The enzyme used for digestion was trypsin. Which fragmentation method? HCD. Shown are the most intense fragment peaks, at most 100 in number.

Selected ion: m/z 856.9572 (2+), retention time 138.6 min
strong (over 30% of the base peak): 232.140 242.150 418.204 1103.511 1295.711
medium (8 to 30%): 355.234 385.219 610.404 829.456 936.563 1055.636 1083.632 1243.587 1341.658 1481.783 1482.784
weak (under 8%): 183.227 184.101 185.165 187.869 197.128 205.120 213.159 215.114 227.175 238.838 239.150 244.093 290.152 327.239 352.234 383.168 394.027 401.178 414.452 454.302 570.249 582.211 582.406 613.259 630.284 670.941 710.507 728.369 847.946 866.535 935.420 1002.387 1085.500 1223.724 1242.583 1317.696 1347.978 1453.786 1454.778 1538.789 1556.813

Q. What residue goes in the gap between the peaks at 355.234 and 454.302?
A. gap=99.068; residue=valine (V); residue mass=99.068

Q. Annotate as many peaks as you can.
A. 232.140 (y2 +GR); 418.204 (y4 +GE); 630.284 (y6 +PD); 935.420 (y9 +SAF); 1103.511 (y11 +PA); 242.150 (b3 +GAL); 355.234 (b4 +L); 454.302 (b5 +V); 610.404 (b6 +R); 936.563 (b10); 1083.632 (b11 +F); 1295.711 (b13 +PD); 1481.783 (b15 +GE); 1538.789 (b16 +G); 215.114 (y2-NH3); 401.178 (y4-NH3); 613.259 (y6-NH3); 1085.500 (y11-H2O); 1242.583 (y12-NH3); 1341.658 (y13-NH3); 327.239 (a4); 582.406 (a6); 1055.636 (a11); 1453.786 (a15); 847.946 (prec-H2O++); 185.165 (int LV-CO); 213.159 (int LV); 227.175 (int LL); 244.093 (int GEG); 1243.587 (y12-NH3 isotope); 1454.778 (a15 isotope); 1482.784 (b15 isotope)

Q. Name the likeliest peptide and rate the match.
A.
1) GALLVRPASAFPDGEGR (99%)

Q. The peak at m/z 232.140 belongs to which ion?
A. Peak at m/z 232.140, assigned y2: the last 2 residues (GR), charge 1+.

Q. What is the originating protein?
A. Thioredoxin (CT1215, Q8KD40), residues 186 to 202.

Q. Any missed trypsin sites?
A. No.